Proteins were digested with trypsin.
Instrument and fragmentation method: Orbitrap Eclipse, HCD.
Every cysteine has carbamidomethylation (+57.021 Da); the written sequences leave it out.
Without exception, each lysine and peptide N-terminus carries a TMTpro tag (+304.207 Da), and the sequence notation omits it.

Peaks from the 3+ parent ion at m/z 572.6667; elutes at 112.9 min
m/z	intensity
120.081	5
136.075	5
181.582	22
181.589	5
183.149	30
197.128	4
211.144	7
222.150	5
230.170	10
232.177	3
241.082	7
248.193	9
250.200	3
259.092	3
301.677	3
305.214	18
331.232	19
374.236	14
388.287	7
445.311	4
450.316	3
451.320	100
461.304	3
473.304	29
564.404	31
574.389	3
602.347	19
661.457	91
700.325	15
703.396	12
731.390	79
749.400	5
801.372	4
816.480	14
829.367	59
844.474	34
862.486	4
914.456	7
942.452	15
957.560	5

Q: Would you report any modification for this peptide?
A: Yes (phosphorylation on S1).

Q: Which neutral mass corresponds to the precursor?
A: 1714.978 Da, which is the difference m/z − 1.00728 multiplied by 3.

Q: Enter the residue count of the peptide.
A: The peptide has 9 residues.

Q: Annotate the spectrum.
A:
  451.320 y1 +K
  564.404 y2 +I
  661.457 y3 +P
  331.232 y3²⁺
  700.325 b3 +S(ph)VE
  829.367 b4 +E
  942.452 b5 +I
  473.304 b2-H3PO4
  602.347 b3-H3PO4
  731.390 b4-H3PO4
  844.474 b5-H3PO4
  957.560 b6-H3PO4
  801.372 a4
  914.456 a5
  183.149 int. IP-CO
  211.144 int. IP
  241.082 int. EE-H2O
  259.092 int. EE
  305.214 cleaved tag

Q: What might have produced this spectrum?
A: S(ph)VEEIIPIK, 0.99

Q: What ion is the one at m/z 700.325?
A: That's b3 at m/z 700.325, in other words the first 3 residues (SVE), charge 1+.

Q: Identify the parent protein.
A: Palmitoyltransferase (PF3D7_0528400, Q8I3I3), residues 395 to 403.

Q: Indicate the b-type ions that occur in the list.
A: b3, b4 and b5.